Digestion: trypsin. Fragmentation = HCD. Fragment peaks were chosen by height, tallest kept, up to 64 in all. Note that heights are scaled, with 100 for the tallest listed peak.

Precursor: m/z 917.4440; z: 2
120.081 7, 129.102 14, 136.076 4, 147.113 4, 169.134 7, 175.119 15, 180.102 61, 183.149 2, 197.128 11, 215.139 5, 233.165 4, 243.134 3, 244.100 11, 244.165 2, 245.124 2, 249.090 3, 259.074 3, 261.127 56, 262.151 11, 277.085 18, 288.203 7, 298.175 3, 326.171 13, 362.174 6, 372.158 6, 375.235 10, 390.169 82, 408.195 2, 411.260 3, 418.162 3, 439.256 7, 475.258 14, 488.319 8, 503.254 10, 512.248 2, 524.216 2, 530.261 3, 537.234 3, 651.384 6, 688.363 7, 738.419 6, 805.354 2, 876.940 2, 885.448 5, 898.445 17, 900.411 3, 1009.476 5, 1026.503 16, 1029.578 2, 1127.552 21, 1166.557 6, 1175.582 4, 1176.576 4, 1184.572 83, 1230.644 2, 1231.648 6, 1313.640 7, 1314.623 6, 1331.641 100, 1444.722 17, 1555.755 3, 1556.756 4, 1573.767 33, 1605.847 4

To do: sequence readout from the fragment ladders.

In neutral form, the 2+ precursor at m/z 917.4440 has a mass of 1832.873 Da.

For the y series, read from the C-terminus and start from water plus a proton (19.018):
y1 175.119: +156.101 = R
y2 262.151: +87.032 = S
y3 375.235: +113.084 = L/I
y4 488.319: +113.084 = L/I
y5 651.384: +163.065 = Y
y6 738.419: +87.035 = S
y7 898.445: +160.026 = C(+57.02)
y8 1026.503: +128.058 = Q
y9 1127.552: +101.049 = T
y10 1184.572: +57.020 = G
y11 1331.641: +147.069 = F
y12 1444.722: +113.081 = L/I
y13 1573.767: +129.045 = E
From the end of the y ladder to the whole peptide (MH+): 260.11 = possibly L/I + M(+15.99), or P + Y (order not shown)

b ions: N-terminus first, starting mass one proton (1.007):
b2 261.127: +260.120 = possibly L/I + M(+15.99), or P + Y (order not shown)
b3 390.169: +129.042 = E
b4 503.254: +113.085 = L/I

Sequence with mass gaps: {260.120}ELFGTQC[Carbamidomethyl]SYLLSR. Mass does not tell L from I, so L stands for either.

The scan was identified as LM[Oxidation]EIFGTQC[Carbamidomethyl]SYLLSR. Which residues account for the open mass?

LM[Oxidation] accounts for the 260.120 gap (calc. 260.119).
Calculated mass 1832.880 Da; observed 1832.873 Da.

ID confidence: 99%
Annotation:
ion	m/z
y1	175.119
y2	262.151
y3	375.235
y4	488.319
y5	651.384
y6	738.419
y7	898.445
y8	1026.503
y9	1127.552
y10	1184.572
y11	1331.641
y12	1444.722
y13	1573.767
b2	261.127
b3	390.169
b4	503.254
y2-NH3	245.124
y8-NH3	1009.476
y10-H2O	1166.557
y11-H2O	1313.640
y11-NH3	1314.623
y13-H2O	1555.755
b2-CH4SO	197.128
b3-CH4SO	326.171
b3-H2O	372.158
b4-CH4SO	439.256
a3	362.174
a4	475.258
prec-CH4SO++	885.448
int(EI-CO)	215.139
int(EI)	243.134
int(M[Oxidation]E-CO)	249.090
int(M[Oxidation]E-H2O)	259.074
int(M[Oxidation]E)	277.085
int(C[Carbamidomethyl]SYL)	524.216
int(M[Oxidation]EIF)	537.234
F immonium	120.081
Y immonium	136.076
y13-H2O iso1	1556.756